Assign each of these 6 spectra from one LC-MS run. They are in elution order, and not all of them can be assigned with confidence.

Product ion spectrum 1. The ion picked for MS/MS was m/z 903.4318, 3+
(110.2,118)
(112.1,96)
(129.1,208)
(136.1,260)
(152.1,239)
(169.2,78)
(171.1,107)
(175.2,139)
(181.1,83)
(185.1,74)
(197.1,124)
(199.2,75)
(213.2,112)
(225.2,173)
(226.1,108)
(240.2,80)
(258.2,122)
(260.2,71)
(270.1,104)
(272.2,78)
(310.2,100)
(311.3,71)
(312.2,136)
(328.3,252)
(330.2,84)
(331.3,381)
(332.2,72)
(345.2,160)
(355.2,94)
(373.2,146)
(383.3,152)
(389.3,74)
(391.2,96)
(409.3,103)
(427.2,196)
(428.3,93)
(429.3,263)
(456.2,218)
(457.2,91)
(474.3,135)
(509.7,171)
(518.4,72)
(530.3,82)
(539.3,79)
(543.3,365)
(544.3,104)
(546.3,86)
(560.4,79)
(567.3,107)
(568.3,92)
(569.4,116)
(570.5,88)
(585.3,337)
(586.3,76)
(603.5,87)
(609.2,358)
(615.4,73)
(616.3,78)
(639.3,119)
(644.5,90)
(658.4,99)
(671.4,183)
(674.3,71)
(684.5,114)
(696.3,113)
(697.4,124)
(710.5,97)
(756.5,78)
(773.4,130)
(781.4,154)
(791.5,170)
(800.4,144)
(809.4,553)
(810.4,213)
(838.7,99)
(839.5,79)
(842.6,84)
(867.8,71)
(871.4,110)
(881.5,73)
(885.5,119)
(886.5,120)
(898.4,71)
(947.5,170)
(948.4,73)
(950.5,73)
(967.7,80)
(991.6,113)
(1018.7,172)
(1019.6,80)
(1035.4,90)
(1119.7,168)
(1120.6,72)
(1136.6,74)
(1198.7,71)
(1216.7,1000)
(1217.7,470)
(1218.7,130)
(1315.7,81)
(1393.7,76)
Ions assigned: imm(H) (110.2); y1 (175.2); a2 (197.1); b2 (225.2); y5++ (272.2); y3 (331.3); b4-H2O (409.3); b4 (427.2); y4-NH3 (429.3); y8++ (474.3); y5 (543.3); y5 isotope (544.3); y10++ (560.4); y11++ (609.2); b6 (639.3); y12++ (658.4); y6 (671.4); b7 (696.3); b13++ (697.4); a8 (781.4); b8-H2O (791.5); y7 (800.4); b8 (809.4); b8 isotope (810.4); b17++ (881.5); y8 (947.5); y8 isotope (948.4); y17++ (950.5); y9 (1018.7); y19++ (1035.4); y10 (1119.7); y10 isotope (1120.6); b11 (1136.6); y11-H2O (1198.7); y11 (1216.7); y11 isotope (1217.7); y12 (1315.7); b13 (1393.7)
Sequences that fit:
* HSTTPN(deam)GIPDDQEVPTAFEKPDVGR - 95%
Formula: C116H178N32O43
Matched intensity: 51%
Backbone bonds with an ion: 16 of 24
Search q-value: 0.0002

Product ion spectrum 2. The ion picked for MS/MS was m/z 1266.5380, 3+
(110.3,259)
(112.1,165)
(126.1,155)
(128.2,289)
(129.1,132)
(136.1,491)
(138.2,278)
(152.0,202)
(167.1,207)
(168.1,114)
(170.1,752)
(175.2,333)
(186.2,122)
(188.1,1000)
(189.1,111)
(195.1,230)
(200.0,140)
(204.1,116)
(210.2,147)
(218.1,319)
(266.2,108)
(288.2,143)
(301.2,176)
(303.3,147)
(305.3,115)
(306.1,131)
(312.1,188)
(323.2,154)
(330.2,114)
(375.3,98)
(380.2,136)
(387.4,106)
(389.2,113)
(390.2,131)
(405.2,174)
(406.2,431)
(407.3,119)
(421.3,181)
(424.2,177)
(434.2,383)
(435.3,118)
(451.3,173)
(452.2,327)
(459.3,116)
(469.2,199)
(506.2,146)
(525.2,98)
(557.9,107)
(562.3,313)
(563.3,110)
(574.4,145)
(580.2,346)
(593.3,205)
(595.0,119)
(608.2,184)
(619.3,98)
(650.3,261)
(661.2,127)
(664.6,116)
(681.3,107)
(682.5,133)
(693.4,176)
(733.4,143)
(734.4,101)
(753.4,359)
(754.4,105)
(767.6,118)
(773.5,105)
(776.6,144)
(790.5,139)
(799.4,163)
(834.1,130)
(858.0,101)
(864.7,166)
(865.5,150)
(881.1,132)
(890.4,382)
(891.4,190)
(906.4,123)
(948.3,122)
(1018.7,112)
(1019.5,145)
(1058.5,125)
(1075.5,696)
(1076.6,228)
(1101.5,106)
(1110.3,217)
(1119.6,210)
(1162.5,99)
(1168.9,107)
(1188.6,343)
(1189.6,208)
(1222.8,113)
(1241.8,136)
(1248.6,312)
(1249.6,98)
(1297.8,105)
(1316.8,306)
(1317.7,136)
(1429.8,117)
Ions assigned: imm(Y) (136.1); y1 (175.2); y3++ (188.1); y3 (375.3); a4 (424.2); b4-H2O (434.2); b4-H2O isotope (435.3); b4 (452.2); y4 (506.2); b5-H2O (562.3); b5 (580.2); y5 (593.3); y10++ (595.0); b7-H2O (733.4); y6 (753.4); y6 isotope (754.4); b15++ (799.4); b16++ (881.1); y7 (890.4); y7 isotope (891.4); y9 (1075.5); y9 isotope (1076.6); y10 (1188.6); y10 isotope (1189.6); y11 (1316.8); y11 isotope (1317.7); y12 (1429.8)
Sequences that fit:
* EQGHQGNTTETGGYHYSMEEMLQLGQHC(cam)SMAER with an M+1 precursor - 90%
Formula: C154H234N48O57S4
Matched intensity: 39%
Backbone bonds with an ion: 14 of 32

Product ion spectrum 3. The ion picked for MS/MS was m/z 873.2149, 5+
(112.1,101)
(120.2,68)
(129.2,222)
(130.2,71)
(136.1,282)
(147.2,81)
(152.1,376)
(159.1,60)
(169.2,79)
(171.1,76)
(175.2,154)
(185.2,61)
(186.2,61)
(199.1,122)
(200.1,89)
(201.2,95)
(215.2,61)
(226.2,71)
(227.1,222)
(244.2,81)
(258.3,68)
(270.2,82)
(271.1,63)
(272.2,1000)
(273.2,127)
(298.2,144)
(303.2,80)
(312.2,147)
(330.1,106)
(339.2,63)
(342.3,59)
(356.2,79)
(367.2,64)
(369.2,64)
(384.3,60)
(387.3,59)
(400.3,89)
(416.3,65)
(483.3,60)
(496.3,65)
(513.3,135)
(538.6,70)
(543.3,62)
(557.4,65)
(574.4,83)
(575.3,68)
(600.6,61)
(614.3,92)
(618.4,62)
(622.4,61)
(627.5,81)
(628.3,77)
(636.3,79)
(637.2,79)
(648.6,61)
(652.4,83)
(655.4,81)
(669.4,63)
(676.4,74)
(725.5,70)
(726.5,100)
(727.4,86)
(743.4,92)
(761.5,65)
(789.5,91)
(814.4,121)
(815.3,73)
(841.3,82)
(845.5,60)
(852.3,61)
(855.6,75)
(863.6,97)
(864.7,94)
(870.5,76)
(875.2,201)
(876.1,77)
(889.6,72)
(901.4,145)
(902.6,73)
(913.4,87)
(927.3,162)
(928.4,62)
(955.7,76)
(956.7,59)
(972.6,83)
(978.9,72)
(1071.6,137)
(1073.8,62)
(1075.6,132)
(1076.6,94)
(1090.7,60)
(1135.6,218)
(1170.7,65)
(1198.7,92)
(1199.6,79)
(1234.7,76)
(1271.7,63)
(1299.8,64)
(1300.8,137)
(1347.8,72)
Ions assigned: a2 (147.2); b3++ (152.1); y1 (175.2); y2 (272.2); b3 (303.2); y3-H2O (369.2); y3 (387.3); b5-NH3 (543.3); y5 (614.3); b12++ (636.3); y6-NH3 (726.5); y6 (743.4); b7 (789.5); y7 (814.4); y7 isotope (815.3); y8 (901.4); y8 isotope (902.6); b17++ (927.3); y9 (972.6); y11 (1198.7); y11 isotope (1199.6); b12 (1271.7)
Sequences that fit:
* SSKEQKTPEGQAPEEIIMDQHEEIEAVEPEASAEQVDPR with an M+1 precursor - 95%
Formula: C182H290N50O72S
Matched intensity: 32%
Backbone bonds with an ion: 13 of 38
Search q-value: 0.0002

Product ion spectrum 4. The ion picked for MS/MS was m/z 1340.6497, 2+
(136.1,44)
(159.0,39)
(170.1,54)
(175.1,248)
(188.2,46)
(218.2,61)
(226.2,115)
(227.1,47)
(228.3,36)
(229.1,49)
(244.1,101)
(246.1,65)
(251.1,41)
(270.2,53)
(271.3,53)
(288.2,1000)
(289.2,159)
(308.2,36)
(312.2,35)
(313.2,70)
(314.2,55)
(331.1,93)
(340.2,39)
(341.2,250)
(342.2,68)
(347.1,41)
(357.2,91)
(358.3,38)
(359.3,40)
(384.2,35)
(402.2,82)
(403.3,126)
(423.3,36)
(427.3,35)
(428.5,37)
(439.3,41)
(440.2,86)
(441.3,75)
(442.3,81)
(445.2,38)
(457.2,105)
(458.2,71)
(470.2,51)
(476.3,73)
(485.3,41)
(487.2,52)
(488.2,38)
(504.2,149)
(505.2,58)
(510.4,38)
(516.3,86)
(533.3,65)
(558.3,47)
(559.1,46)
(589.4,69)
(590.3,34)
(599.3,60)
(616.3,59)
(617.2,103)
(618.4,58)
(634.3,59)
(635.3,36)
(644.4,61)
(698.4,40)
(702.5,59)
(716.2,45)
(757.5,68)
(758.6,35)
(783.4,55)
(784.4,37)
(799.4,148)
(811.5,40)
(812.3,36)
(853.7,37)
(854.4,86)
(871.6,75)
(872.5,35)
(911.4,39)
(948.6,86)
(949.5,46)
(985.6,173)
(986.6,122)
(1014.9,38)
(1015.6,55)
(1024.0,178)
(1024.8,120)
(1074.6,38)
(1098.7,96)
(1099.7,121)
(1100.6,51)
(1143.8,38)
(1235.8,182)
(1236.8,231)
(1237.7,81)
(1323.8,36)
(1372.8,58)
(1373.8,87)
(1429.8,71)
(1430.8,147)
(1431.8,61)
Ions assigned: imm(Y) (136.1); y1 (175.1); b3 or y2 (288.2); b4-H2O (384.2); b4 (402.2); y3 (403.3); b5-NH3 (516.3); b5 (533.3); b6-H2O (616.3); b6-NH3 (617.2); b6 (634.3); y5 (644.4); y6 (757.5); y6 isotope (758.6); y7 (871.6); y7 isotope (872.5); y8 (986.6); y17++ (1024.0); y9 (1099.7); y9 isotope (1100.6); y10 (1236.8); y10 isotope (1237.7); y11 (1373.8); y12 (1430.8); y12 isotope (1431.8)
Sequences that fit:
* ASENMTPQDYIGHHLN(deam)NLQLDLR - 50%
* ASENMTPQ(deam)DYIGHHLNNLQLDLR - 15%
* ASENMTPQDYIGHHLNN(deam)LQLDLR - 15%
* ASENMTPQDYIGHHLNNLQLDLR with an M+1 precursor - 5%

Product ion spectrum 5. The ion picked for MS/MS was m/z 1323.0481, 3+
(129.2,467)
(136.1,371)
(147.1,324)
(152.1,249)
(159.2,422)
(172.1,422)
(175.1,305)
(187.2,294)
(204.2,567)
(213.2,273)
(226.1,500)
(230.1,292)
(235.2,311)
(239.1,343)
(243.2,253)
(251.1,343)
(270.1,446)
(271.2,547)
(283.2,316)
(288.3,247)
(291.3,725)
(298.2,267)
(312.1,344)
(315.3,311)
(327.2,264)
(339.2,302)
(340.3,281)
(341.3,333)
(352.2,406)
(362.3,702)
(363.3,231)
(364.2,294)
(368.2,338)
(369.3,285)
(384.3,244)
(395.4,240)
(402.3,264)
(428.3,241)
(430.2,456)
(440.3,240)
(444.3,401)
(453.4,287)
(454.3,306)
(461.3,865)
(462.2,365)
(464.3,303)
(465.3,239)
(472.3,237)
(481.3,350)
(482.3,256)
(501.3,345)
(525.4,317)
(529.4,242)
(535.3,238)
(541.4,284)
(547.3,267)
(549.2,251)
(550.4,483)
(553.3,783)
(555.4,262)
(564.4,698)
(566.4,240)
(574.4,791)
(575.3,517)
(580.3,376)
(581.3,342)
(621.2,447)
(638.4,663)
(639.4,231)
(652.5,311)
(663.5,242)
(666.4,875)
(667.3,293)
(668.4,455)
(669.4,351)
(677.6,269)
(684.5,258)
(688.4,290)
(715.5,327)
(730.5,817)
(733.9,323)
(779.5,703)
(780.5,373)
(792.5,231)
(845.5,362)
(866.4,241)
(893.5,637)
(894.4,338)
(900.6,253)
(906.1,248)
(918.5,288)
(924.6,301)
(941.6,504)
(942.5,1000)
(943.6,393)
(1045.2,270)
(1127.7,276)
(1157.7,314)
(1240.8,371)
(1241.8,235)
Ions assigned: y1 (147.1); imm(W) (159.2); y2-NH3 (187.2); y2 (204.2); y3 (291.3); b2-NH3 (298.2); y4 (362.3); y4 isotope (363.3); y5 (461.3); y5 isotope (462.2); b4-H2O (535.3); b4 (553.3); b9++ (564.4); y6 (574.4); b5 (666.4); b5 isotope (667.3); b11++ (677.6); y8 (730.5); b12++ (733.9); b6 or y16++ (779.5); y9 (845.5); b23+++ or y26-H2O+++ (866.4); b7 (893.5); b7 isotope (894.4); b15++ (906.1); y10 (942.5); y10 isotope (943.6); b9 (1127.7); y12 (1157.7); b10 (1240.8); b10 isotope (1241.8)
Sequences that fit:
* WQTHLINPHIILSKEPQGFVADATINTPN(deam)GVLVASGK - 80%
* WQTHLINPHIILSKEPQGFVADATINTPNGVLVASGK with an M+1 precursor - 10%
Deamidation and a 13C precursor both add about 1 Da.

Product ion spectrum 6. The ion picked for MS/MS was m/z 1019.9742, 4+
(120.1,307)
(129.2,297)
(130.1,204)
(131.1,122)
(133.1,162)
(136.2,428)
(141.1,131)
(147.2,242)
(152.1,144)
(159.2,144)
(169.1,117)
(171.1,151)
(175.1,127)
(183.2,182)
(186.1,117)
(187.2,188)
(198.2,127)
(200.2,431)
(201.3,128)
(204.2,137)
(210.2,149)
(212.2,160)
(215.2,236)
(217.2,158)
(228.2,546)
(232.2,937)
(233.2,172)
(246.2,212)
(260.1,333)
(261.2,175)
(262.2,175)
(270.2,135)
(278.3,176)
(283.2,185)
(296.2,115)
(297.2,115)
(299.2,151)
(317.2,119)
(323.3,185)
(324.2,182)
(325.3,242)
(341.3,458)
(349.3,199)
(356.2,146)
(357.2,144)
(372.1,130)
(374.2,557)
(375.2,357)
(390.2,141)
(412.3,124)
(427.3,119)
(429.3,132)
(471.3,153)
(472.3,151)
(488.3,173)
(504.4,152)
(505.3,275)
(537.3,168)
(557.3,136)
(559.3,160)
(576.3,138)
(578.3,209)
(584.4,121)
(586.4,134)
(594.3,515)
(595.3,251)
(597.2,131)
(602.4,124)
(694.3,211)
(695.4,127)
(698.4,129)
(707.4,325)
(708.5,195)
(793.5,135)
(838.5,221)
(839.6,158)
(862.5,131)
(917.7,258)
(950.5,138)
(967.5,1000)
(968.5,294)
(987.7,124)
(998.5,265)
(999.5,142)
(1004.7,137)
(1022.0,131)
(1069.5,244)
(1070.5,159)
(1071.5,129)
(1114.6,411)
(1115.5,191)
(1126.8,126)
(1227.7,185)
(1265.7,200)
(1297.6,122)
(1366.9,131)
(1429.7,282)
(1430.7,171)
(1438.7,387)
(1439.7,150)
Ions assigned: a1 (133.1); y1 (147.2); imm(W) (159.2); a2 (232.2); b2 (260.1); y2 (278.3); y3 (349.3); b3-H2O (356.2); b3 (374.2); b4-NH3 (488.3); b4 (505.3); y5 (537.3); y6-H2O or a5 (576.3); y6 (594.3); y6 isotope (595.3); y7 (707.4); y7 isotope (708.5); y8 (838.5); y9 (998.5); y9 isotope (999.5); y10 (1069.5); y10 isotope (1070.5); b11 (1297.6); y14 (1429.7); y14 isotope (1430.7)
Sequences that fit:
* C(cam)VNMVADLWHAPAPKN(deam)GQAVGTNTIGSSEAC(cam)MLGGMAMK with an M+1 precursor - 65%
* C(cam)VNMVADLWHAPAPKNGQAVGTN(deam)TIGSSEAC(cam)MLGGMAMK with an M+1 precursor - 10%
* C(cam)VNMVADLWHAPAPKNGQAVGTNTIGSSEAC(cam)MLGGMAMK with an M+2 precursor - 5%
Deamidation and a 13C precursor both add about 1 Da.

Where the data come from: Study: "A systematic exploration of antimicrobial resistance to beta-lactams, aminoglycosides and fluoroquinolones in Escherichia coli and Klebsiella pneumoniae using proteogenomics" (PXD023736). The sample analysed here came from Escherichia coli. Sample conditions: material: cell pellet; medium: Mueller-Hinton II broth; time: overnight culture. Proteins were cut into peptides with trypsin. Fragmentation was carried out by HCD, with Orbitrap Fusion Lumos as the instrument. Expect fragment mass errors of up to 0.5 m/z.